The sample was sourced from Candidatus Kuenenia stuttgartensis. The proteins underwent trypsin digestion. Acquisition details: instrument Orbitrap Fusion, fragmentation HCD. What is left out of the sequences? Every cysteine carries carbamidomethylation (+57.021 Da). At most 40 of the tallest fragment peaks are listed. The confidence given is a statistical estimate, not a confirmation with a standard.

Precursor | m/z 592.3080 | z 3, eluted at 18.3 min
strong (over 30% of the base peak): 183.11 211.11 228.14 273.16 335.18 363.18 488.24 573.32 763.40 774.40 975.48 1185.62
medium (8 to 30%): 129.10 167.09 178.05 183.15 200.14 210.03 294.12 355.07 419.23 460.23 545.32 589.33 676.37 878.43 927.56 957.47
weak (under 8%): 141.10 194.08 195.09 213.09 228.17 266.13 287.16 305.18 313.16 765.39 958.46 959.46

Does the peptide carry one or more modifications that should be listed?
Negative.

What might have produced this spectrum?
{"LNPAGHPIPDSSGINGTK": "near certain"}

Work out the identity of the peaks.
y1-H2O (129.10) | internal GH-CO (167.09) | internal GH (195.09) | a2 (200.14) | b2-NH3 (211.11) | internal PD (213.09) | b2 (228.14) | internal AGH (266.13) | y3 (305.18) | internal PAGH (363.18) | y4 (419.23) | internal PAGHP (460.23) | y10²⁺ (488.24) | internal PAGHPI (573.32) | y6 (589.33) | y7 (676.37) | y8 (763.40) | y16-H2O²⁺ (765.39) | y16²⁺ (774.40) | y9 (878.43) | y10-H2O (957.47) | y10-NH3 (958.46) | y10-NH3 iso1 (959.46) | y10 (975.48) | y12 (1185.62)

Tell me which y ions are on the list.
y3, y4, y6, y7, y8, y9, y10, y12 and y16.

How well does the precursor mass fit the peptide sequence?
We calculate m/z 592.3076, so the error is +0.7 ppm.

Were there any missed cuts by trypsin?
None.

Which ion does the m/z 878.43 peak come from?
The signal at m/z 878.43 is annotated y9: the last 9 residues (DSSGINGTK), charge 1+.